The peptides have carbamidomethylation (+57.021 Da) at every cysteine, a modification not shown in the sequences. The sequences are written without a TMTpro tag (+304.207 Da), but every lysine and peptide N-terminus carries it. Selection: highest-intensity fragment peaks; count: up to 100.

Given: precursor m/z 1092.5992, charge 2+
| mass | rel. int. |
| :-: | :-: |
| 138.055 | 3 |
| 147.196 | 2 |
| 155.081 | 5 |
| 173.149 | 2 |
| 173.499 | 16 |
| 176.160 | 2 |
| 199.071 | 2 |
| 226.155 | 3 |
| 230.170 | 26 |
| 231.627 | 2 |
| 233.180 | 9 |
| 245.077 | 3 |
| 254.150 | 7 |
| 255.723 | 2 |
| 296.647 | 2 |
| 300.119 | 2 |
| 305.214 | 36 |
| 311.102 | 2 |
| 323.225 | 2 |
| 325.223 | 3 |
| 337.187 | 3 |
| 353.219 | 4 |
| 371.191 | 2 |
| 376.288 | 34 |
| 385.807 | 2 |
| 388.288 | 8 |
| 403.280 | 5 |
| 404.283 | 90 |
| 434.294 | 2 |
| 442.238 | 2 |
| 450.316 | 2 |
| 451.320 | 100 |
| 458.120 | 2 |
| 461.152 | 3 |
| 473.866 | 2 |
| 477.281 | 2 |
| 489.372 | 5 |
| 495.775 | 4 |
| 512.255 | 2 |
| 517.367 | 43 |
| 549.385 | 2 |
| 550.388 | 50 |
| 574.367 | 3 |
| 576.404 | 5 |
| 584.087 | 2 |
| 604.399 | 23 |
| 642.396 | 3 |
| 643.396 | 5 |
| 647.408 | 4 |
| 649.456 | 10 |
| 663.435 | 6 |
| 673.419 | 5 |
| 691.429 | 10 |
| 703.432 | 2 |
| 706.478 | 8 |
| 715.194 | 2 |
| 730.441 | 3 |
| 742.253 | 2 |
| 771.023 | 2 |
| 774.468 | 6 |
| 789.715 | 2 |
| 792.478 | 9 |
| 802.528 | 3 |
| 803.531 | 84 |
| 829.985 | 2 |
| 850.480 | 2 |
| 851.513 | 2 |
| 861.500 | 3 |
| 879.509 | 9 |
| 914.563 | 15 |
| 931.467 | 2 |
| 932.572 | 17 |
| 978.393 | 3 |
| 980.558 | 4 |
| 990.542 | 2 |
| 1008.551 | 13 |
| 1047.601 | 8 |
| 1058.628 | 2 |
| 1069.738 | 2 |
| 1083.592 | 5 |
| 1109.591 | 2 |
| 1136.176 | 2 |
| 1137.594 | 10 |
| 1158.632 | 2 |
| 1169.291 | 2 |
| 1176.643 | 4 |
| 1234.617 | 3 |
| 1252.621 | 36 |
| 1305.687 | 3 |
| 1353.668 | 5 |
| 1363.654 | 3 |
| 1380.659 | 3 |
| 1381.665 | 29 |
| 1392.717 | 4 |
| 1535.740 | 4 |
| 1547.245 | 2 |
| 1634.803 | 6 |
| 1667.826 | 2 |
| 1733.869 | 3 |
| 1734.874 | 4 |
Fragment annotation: y1+ +K at 451.320; y2+ +V at 550.388; y3+ +V at 649.456; y4+ +G at 706.478; y5+ +P at 803.531; y6+ +E at 932.572; y7+ +D at 1047.601; y8+ +E at 1176.643; y9+ +E at 1305.687; y10+ +S at 1392.717; y13+ +SST at 1667.826; b1+ +V at 404.283; b2+ +L at 517.367; b3+ +S at 604.399; b4+ +S at 691.429; b5+ +T at 792.478; b6+ +S at 879.509; b7+ +E at 1008.551; b8+ +E at 1137.594; b9+ +D at 1252.621; b10+ +E at 1381.665; b12+ +PG at 1535.740; b13+ +V at 1634.803; b14+ +V at 1733.869; y1-NH3+ at 434.294; y6-H2O+ at 914.563; y8-H2O+ at 1158.632; b4-H2O+ at 673.419; b5-H2O+ at 774.468; b6-H2O+ at 861.500; b7-H2O+ at 990.542; b9-H2O+ at 1234.617; b10-H2O+ at 1363.654; a1+ at 376.288; a2+ at 489.372; a3+ at 576.404; a4+ at 663.435; a6+ at 851.513; a7+ at 980.558; a10+ at 1353.668; precursor-H2O++ at 1083.592; internal-PG at 155.081; internal-ED at 245.077; internal-PGV at 254.150; internal-PGVV at 353.219; internal-SEED at 461.152; whole tag at 305.214; b14+ isotope at 1734.874
Candidate: VLSSTSEEDEPGVVK
Assignment confidence: very strong
Chemical formula: C82[13C]14H160N18[15N]4O34
Error: +0.9 ppm
Intensity explained: 81%
Bonds covered: 14 of 14
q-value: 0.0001
Order not shown by the fragments: none

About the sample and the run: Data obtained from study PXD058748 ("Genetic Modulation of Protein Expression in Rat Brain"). Species of origin: Rattus norvegicus. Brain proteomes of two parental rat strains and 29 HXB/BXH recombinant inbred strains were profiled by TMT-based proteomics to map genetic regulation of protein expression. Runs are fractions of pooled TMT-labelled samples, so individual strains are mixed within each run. Experimental condition: material: whole brain. The proteins were cleaved with trypsin. MS2 spectra: HCD, acquired on Orbitrap Fusion.